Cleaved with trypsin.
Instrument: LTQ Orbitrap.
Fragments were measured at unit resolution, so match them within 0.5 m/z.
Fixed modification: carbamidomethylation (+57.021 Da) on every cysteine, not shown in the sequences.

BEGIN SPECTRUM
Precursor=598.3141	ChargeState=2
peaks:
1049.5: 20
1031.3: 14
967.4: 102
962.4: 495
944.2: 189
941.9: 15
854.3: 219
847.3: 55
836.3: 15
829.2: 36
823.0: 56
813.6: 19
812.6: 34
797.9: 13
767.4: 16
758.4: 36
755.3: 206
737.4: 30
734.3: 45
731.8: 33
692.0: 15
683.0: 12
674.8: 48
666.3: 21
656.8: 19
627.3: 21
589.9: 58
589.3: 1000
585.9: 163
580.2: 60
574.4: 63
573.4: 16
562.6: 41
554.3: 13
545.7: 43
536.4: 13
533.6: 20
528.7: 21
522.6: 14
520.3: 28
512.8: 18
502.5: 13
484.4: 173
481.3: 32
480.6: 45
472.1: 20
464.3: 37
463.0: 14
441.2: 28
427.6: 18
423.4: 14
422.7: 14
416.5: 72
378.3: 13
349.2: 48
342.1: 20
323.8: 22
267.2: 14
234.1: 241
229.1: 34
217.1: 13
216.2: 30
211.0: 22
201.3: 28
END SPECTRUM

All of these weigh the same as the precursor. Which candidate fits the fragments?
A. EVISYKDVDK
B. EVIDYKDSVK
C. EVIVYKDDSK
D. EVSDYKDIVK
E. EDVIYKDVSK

EVIVYKDDSK (C). Count the b and y ions that match: 9 for A, 8 for B, 17 for C, 6 for D and 5 for E.

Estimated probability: 99%
Marked peaks: 211.0 -> b(2)-18 | 216.2 -> y(2)-18 | 229.1 -> b(2) | 234.1 -> y(2) | 349.2 -> y(3) | 441.2 -> b(4) | 464.3 -> y(4) | 484.4 -> y(8)^2+ | 589.3 -> precursor-18^2+ | 737.4 -> y(6)-18 | 755.3 -> y(6) | 847.3 -> b(7) | 854.3 -> y(7) | 944.2 -> b(8)-18 | 962.4 -> b(8) | 967.4 -> y(8)